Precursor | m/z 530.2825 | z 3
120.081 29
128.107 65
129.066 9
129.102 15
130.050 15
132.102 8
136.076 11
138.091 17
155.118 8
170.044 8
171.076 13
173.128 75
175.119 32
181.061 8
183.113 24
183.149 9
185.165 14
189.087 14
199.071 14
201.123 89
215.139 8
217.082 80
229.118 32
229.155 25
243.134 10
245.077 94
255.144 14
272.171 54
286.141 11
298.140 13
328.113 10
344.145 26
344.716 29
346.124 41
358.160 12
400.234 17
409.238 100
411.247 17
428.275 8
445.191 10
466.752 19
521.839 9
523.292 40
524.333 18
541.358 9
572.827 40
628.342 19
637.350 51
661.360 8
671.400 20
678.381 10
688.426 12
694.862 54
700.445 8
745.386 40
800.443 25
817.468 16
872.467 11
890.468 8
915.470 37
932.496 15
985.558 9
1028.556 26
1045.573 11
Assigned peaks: y1 = 175.119, y2 = 272.171, y3 = 428.275, y4 = 541.358, y5 = 688.426, y5^2 = 344.716, y6 = 817.468, y6^2 = 409.238, y7 = 932.496, y7^2 = 466.752, y8 = 1045.573, y8^2 = 523.292, y9^2 = 572.827, y10^2 = 637.350, y11^2 = 694.862, y12^2 = 745.386, b2 = 201.123, b4 = 445.191, y2-17 = 255.144, y3-17 = 411.247, y4-17 = 524.333, y5-17 = 671.400, y6-17 = 800.443, y6-18^2 = 400.234, y7-17 = 915.470, y8-17 = 1028.556, y10-18^2 = 628.342, b2-18 = 183.113, b3-18 = 298.140, a2 = 173.128, internal TD-28 = 189.087, internal TD-18 = 199.071, internal TD = 217.082, internal EV = 229.118, internal DE = 245.077, internal TDE-18 = 328.113, internal DEV = 344.145, internal TDE = 346.124, internal LDE = 358.160, Imm-F = 120.081
Call: VTDEVLDEFLRPR (confidence 99%)
Modified residues: none | Calculated monoisotopic mass: 1587.8257 Da | Precursor mass error: -0.0 ppm | Cleavages seen: 12 of 12 | Measured neutral mass: 1587.826 Da | Residues whose order the peaks leave open: none

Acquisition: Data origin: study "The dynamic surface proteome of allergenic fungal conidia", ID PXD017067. Conditions of this sample: organism: Alternaria alternata; material: resting conidia. Proteins were cut into peptides with trypsin. These spectra were measured on Q Exactive.